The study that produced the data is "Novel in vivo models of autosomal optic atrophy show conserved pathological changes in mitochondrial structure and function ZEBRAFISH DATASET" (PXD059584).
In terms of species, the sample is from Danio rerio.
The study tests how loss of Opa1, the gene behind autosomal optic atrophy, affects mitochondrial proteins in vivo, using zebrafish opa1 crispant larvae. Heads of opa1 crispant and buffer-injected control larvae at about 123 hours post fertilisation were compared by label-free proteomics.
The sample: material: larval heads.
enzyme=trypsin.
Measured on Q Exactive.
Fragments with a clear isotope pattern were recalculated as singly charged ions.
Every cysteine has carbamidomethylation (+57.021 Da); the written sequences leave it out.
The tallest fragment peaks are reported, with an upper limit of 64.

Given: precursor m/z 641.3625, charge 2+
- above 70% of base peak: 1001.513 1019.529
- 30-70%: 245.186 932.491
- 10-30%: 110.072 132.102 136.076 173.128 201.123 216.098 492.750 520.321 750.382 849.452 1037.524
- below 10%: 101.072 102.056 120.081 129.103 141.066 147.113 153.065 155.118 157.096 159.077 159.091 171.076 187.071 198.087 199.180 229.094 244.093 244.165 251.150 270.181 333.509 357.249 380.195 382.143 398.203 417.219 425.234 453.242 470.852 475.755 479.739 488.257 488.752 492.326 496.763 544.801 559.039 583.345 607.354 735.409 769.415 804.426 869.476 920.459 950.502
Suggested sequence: VGLLHSQNTSLI
Match confidence: about even
Alternatives: VGLLHSQNTSLL - about even
The I/L forms fit the peaks equally well.
Neutral mass: 1280.710 Da
Peak labels, assuming the first:
101.07: Q immonium
110.07: H immonium
129.10: a2
132.10: y1
157.10: b2
173.13: int(SL-CO)
198.09: int(SQ-H2O)
201.12: int(SL)
216.10: int(SQ)
245.19: y2
251.15: int(LH)
270.18: b3
425.23: b8^2
475.76: b9^2
492.33: a5
520.32: b5
607.35: b6
735.41: b7
849.45: b8
932.49: b9-H2O
950.50: b9
1019.53: b10-H2O
1037.52: b10